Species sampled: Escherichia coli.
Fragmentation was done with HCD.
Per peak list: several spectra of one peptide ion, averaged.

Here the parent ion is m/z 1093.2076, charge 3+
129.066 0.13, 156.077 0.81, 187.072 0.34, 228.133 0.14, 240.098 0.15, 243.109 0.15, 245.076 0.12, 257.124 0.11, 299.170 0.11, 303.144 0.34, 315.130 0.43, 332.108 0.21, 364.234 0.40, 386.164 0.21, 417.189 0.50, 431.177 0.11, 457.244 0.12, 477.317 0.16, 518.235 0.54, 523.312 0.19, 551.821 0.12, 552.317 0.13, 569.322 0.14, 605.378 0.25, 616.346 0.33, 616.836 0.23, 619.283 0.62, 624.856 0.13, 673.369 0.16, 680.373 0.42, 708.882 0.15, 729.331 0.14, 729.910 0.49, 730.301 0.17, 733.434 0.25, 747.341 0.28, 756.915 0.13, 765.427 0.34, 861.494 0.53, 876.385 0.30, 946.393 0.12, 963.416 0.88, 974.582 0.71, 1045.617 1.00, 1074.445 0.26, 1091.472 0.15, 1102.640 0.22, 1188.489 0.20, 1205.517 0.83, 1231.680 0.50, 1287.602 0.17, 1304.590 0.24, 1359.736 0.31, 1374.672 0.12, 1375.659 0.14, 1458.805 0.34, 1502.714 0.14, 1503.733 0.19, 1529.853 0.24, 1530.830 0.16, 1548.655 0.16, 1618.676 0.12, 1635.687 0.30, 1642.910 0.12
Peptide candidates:
1. ILHIQQQLAGEQVALSDEVNQSEQTTNFH | firm
Modified residues: none; Chemical formula: C140H221N41O50; Calculated mass: 3276.6011 Da; Explained intensity: 87%; Cleavages seen: 25 of 28
Annotated peaks:
129.066	int. AG
156.077	y1
187.072	int. GE
228.133	int. QV
243.109	int. NQ
245.076	int. DE
257.124	int. QQ
299.170	int. QVA
303.144	y2
315.130	int. GEQ
332.108	int. SDE
364.234	b3
386.164	int. AGEQ
417.189	y3
431.177	int. SDEV
477.317	b4
518.235	y4
523.312	b9 2+
551.821	b10 2+
552.317	b10 2+ 13C
605.378	b5
616.346	b11 2+
619.283	y5
680.373	b12 2+
729.331	y6-H2O
729.910	b13 2+
733.434	b6
747.341	y6
756.915	b14-NH3 2+
765.427	b14 2+
861.494	b7
876.385	y7
946.393	y8-NH3
963.416	y8
974.582	b8
1045.617	b9
1074.445	y9-NH3
1091.472	y9
1102.640	b10
1188.489	y10-NH3
1205.517	y10
1231.680	b11
1304.590	y11
1359.736	b12
1458.805	b13
1529.853	b14
1548.655	y13
1618.676	y14-NH3
1635.687	y14